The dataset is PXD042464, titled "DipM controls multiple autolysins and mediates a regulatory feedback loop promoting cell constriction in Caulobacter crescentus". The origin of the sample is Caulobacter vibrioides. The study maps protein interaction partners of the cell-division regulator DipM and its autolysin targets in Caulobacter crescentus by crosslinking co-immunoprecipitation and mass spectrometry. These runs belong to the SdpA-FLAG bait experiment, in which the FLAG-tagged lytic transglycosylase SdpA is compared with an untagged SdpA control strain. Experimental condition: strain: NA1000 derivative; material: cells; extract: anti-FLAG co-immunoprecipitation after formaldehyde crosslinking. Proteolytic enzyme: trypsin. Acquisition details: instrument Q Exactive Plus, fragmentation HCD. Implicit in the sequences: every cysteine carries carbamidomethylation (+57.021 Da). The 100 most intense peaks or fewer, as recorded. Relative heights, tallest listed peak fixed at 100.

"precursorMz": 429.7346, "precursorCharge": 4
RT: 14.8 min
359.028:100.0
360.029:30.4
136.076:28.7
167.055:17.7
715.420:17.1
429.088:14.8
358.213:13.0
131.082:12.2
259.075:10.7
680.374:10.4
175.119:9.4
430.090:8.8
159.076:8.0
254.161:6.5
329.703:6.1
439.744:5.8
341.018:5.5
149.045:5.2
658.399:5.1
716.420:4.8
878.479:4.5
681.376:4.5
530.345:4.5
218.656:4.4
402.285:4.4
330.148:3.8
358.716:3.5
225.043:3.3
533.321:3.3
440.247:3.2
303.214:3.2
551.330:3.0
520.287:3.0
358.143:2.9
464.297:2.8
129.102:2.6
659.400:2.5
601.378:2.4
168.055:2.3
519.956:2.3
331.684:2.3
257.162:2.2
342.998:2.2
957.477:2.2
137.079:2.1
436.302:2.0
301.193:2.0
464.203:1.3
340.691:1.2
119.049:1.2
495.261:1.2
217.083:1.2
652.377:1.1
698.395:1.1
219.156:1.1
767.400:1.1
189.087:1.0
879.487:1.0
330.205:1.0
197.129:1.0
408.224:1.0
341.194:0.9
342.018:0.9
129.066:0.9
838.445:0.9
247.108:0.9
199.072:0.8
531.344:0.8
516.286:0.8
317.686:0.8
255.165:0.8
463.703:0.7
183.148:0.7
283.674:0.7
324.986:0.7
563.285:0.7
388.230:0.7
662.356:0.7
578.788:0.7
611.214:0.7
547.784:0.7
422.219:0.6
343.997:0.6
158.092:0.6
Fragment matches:
136.076: imm(Y)
715.420: y7
358.213: y7(2+)
131.082: a2
680.374: int. PRPISE
175.119: y1
159.076: b2
329.703: y6(2+)
439.744: y8(2+)
658.399: y6
716.420: y7 isotope
878.479: y8
681.376: int. PRPISE isotope
530.345: y4
402.285: y3
358.716: y7(2+) isotope
440.247: y8(2+) isotope
303.214: y2
551.330: int. PRPIS
520.287: y14(3+) isotope
464.297: int. PRPI
659.400: y6 isotope
601.378: y5
519.956: y14(3+)
257.162: y4-17(2+)
137.079: imm(Y) isotope
301.193: y5(2+)
495.261: y9-18(2+)
698.395: y7-17
879.487: y8 isotope
330.205: y6(2+) isotope
341.194: int. SPR
838.445: b8
531.344: y4 isotope
547.784: y10(2+)
158.092: y1-17
Call: ASPRPISEYGGAQVKR - very high, 99%
PTMs: none
Error: -1.3 ppm
Share of listed intensity explained: 41%
Protein match: Uncharacterized protein (CCNA_02219, A0A0H3C9A3)